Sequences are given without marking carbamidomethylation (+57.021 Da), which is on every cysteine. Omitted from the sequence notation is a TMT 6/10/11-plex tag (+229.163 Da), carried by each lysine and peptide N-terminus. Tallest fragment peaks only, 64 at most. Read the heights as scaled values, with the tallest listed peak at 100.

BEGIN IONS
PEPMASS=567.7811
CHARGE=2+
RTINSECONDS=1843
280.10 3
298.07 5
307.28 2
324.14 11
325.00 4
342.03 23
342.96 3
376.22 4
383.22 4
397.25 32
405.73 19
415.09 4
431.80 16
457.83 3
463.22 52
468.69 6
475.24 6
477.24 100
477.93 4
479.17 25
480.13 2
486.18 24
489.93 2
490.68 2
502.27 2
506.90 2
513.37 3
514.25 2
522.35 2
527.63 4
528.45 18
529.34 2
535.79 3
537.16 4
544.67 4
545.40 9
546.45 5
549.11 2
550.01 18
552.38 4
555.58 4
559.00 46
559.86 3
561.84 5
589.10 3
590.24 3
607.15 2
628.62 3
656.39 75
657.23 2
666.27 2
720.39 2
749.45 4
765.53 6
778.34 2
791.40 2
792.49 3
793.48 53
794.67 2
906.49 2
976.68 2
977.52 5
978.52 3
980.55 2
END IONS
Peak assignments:
324.14: y2-18
342.03: y2
397.25: b2-18 or b5^2
477.24: b6^2
479.17: y3
480.13: y3 isotope
528.45: b3
529.34: b3 isotope
559.00: precursor-18^2
607.15: y4
656.39: b4
657.23: b4 isotope
793.48: b5
794.67: b5 isotope
Call: NALQHCY (99%)
Modifications: only the fixed ones
Molecular formula: C46[13C]4H76N13[15N]O14S
Calculated mass: 1133.5491 Da
Bonds covered: 4 of 6
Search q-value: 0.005
Taxon: Homo sapiens
Peptide ends: one end was not made by the enzyme
Order not shown by the fragments: N1-L3

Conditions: Taxon: Homo sapiens. Sample conditions: fraction: 17. The proteins had been digested by trypsin. Note that the data were acquired on Orbitrap Fusion Lumos with CID fragmentation. Fragment tolerance: 0.5 m/z.